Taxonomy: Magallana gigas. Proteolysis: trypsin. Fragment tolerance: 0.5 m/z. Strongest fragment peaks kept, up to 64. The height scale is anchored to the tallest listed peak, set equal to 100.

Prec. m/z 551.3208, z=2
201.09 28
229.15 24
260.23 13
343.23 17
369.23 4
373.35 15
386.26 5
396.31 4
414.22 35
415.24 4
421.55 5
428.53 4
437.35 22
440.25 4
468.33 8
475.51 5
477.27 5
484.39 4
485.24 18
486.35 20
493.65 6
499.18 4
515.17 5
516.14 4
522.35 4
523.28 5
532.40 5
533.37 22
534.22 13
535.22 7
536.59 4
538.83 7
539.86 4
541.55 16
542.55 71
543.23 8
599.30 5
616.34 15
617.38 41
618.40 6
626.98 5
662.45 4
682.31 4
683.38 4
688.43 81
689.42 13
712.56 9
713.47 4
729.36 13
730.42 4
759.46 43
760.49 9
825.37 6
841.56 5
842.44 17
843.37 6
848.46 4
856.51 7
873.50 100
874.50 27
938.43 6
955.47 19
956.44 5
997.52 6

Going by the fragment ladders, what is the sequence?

Converting the precursor at m/z 551.3208 (2+) to neutral mass gives 1100.627 Da.

The y ions, taken from the C-terminus, build up from water plus a proton (19.018):
y2 260.23: +241.21 = a gap (could be K/Q + L/I, in either order)
y3 373.35: +113.12 = L/I
y4 486.35: +113.00 = L/I
y5 617.38: +131.03 = M
y6 688.43: +71.05 = A
y7 759.46: +71.03 = A
y8 873.50: +114.04 = N
From the final y ion to the whole peptide (MH+): 228.13 = a gap (could be D + L/I, or E + V, or M + P, or N + N, in either order)

Take a proton (1.007) as the start and read the b series from the N-terminus:
b2 229.15: +228.14 = a gap (could be D + L/I, or E + V, or M + P, or N + N, in either order)
b3 343.23: +114.08 = N
b4 414.22: +70.99 = A
b5 485.24: +71.02 = A
b6 616.34: +131.10 = M
b7 729.36: +113.02 = L/I
b8 842.44: +113.08 = L/I
b9 955.47: +113.03 = L/I
Spacing between the final b ion and MH+ minus water: 128.15 = K/Q

From these steps alone: [gap 228.14]NAAMLLL(K/Q). Leu and Ile weigh the same, so both are written L.

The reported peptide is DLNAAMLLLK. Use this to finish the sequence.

228.14 Da is DL, whose residues add up to 228.111.
The whole peptide comes to 1100.626 Da, against 1100.627 measured.

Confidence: almost certain, 99%
Assignments:
- y2, 260.23
- y3, 373.35
- y4, 486.35
- y5, 617.38
- y6, 688.43
- y7, 759.46
- y8, 873.50
- y8++, 437.35
- b2, 229.15
- b3, 343.23
- b4, 414.22
- b5, 485.24
- b6, 616.34
- b7, 729.36
- b8, 842.44
- b9, 955.47
- y8-NH3, 856.51
- b4-H2O, 396.31
- b6-NH3, 599.30
- b8-NH3, 825.37
- b9-NH3, 938.43
- a2, 201.09
- a4, 386.26
- precursor-H2O++, 542.55
- b4 iso1, 415.24
- y5 iso1, 618.40
- y6 iso1, 689.42
- b7 iso1, 730.42
- y7 iso1, 760.49
- b8 iso1, 843.37
- y8 iso1, 874.50
- b9 iso1, 956.44